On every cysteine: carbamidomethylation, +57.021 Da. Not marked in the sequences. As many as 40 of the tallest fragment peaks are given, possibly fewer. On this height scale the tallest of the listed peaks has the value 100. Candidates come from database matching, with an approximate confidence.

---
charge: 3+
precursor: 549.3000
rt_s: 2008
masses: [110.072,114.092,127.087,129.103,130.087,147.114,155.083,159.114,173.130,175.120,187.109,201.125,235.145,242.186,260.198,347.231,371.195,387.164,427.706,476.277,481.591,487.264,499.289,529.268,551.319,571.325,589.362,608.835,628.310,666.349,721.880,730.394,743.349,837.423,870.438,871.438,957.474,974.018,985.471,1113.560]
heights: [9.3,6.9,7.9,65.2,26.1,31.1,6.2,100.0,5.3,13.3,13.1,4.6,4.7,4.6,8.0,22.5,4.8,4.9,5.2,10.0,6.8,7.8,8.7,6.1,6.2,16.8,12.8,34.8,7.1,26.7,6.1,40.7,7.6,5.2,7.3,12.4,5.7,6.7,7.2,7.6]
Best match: SVKDDRDLQIESLK 99%
PTMs: none | Theoretical neutral mass: 1644.8683 Da | Order taken from the database: S1-V2, R6-Q9
Peak identities: a2 = 159.114 | y1-H2O = 129.103 | y12^2 = 730.394 | y10^2 = 608.835 | y1 = 147.114 | y11^2 = 666.349 | y1-NH3 = 130.087 | y3 = 347.231 | b2 = 187.109 | y5 = 589.362 | y4 = 476.277 | y2 = 260.198 | y12^3 = 487.264 | y9^2 = 551.319 | y12-NH3^2 = 721.880 | b9^2 = 529.268 | SL-CO internal = 173.130 | DDR internal = 387.164 | QIE internal = 371.195 | SL internal = 201.125 | y2-H2O = 242.186

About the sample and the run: Biological source: Homo sapiens. Fragmentation used: HCD.